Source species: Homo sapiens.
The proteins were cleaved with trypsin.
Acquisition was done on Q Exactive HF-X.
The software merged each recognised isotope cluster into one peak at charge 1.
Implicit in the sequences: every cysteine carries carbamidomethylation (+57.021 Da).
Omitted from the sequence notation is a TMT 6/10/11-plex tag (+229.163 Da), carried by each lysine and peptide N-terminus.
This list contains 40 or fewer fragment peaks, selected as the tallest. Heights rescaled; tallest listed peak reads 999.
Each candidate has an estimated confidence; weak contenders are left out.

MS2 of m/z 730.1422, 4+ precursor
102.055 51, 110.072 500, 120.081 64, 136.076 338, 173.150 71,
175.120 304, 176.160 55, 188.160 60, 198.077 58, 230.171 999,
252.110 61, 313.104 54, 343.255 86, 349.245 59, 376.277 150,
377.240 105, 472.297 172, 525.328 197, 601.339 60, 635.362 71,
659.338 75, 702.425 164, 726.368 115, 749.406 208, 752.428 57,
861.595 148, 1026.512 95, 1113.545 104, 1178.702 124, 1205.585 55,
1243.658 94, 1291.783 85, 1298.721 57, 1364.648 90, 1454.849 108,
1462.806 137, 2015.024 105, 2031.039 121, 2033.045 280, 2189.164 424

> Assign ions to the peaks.
* 376.277 = y1+
* 861.595 = y3+
* 1178.702 = y6+
* 1291.783 = y7+
* 1454.849 = y8+
* 343.255 = b1+
* 472.297 = b2+
* 635.362 = b3+
* 749.406 = b4+
* 1026.512 = b6+
* 1113.545 = b7+
* 1364.648 = b9+
* 102.055 = imm(E)
* 110.072 = imm(H)
* 136.076 = imm(Y)
* 230.171 = whole tag

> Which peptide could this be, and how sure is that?
#1 LEYNYNSHNVYIMADKQK	0.99

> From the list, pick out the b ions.
b1, b2, b3, b4, b6, b7 and b9.

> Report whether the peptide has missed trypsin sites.
Uncut after K16; total 1.

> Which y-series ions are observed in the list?
y1, y3, y6, y7 and y8.

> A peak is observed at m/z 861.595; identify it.
The peak at m/z 861.595 comes from y3+, that is, the last 3 residues (KQK), charge 1+.